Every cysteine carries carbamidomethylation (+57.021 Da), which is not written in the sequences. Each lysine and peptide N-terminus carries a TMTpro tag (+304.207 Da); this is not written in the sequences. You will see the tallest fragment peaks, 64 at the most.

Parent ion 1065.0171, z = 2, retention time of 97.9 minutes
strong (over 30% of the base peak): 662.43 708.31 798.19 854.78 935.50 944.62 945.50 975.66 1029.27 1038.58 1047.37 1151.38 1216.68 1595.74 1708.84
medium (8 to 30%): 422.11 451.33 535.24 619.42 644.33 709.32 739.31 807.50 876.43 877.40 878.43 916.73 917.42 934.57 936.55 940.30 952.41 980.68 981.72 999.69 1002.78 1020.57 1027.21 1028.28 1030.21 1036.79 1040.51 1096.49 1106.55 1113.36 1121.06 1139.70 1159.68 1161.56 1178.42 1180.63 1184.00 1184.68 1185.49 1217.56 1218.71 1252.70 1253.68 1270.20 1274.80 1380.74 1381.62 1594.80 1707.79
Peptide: LSNPLDICYDVLCEN
Confidence: 0.65
Precursor neutral mass: 2128.020 Da
Fragment assignments:
422.11	y3
535.24	y4
619.42	b3
944.62	b6
945.50	b6 isotope
1040.51	b7-NH3
1185.49	y9
1380.74	b9
1594.80	b11
1595.74	b11 isotope
1707.79	b12

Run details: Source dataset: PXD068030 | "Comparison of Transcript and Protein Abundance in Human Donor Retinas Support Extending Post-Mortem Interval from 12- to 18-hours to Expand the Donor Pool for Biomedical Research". The sample comes from Homo sapiens. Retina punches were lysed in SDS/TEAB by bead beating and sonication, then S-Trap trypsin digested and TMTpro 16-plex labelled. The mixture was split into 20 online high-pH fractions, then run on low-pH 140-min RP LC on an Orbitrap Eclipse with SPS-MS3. Sample details: material: retina (macular punch inferior to fovea); mixed in multiplex: post-mortem interval 12 h and 18 h, 7 donors; fraction: high pH fraction 24% acetonitrile. Protease: trypsin. Peptides were fragmented with CID and the spectra were recorded on Orbitrap Eclipse. Expect fragment mass errors of up to 0.5 m/z.